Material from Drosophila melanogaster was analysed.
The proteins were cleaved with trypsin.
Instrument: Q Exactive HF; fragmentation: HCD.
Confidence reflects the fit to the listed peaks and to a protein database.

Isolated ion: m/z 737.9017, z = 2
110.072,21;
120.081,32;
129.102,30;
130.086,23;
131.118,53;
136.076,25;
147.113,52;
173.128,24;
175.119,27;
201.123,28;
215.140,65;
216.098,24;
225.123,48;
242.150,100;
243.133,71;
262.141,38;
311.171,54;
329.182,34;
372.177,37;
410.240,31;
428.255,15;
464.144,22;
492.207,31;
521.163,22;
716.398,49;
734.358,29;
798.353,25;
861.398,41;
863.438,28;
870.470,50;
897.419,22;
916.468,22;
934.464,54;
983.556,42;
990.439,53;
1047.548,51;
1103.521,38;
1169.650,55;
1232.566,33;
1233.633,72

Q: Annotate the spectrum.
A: {"147.113": "y1 +K", "262.141": "y2 +D", "716.398": "y7", "863.438": "y8 +M[+15.9949]", "934.464": "y9 +A", "1047.548": "y10 +L", "1233.633": "y12 +SV", "242.150": "b2 +IQ", "329.182": "b3 +S", "428.255": "b4 +V", "129.102": "y1-H2O", "130.086": "y1-NH3", "870.470": "y9-CH4SO", "916.468": "y9-H2O", "983.556": "y10-CH4SO", "1169.650": "y12-CH4SO", "225.123": "b2-NH3", "311.171": "b3-H2O", "410.240": "b4-H2O", "216.098": "QS internal"}

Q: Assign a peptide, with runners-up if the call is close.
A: {"IQSVLAM[+15.9949]GGNLIDK": 0.99}
Likely interfering peptide: IEELEEEVEAER (2+, m/z 737.85): y1 175.119, b2 243.133, b3 372.177, y7 861.398, y8 990.439, y9 1103.521, y10 1232.566